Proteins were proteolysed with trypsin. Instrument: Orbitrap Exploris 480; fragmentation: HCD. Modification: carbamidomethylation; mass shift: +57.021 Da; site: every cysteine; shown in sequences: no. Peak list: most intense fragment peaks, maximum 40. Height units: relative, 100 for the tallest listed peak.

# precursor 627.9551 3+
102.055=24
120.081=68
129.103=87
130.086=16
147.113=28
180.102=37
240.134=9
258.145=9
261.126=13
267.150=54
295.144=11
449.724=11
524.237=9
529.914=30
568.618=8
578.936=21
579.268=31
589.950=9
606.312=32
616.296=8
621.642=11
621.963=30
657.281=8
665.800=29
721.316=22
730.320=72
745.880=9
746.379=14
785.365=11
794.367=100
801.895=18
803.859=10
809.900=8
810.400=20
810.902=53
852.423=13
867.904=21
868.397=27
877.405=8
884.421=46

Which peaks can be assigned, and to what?
147.113 y1 | 449.724 y7^2 | 665.800 y11^2 | 730.320 y12^2 | 794.367 y13^2 | 529.914 y13^3 | 867.904 y14^2 | 578.936 y14^3 | 295.144 b2 | 803.859 b13^2 | 129.103 y1-H2O | 130.086 y1-NH3 | 258.145 y2-H2O | 657.281 y11-NH3^2 | 721.316 y12-H2O^2 | 785.365 y13-H2O^2 | 267.150 a2 | 102.055 immonium E | 120.081 immonium F | 579.268 y14^3 isotope

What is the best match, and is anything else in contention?
FFKESSEEEREHAEK [90%]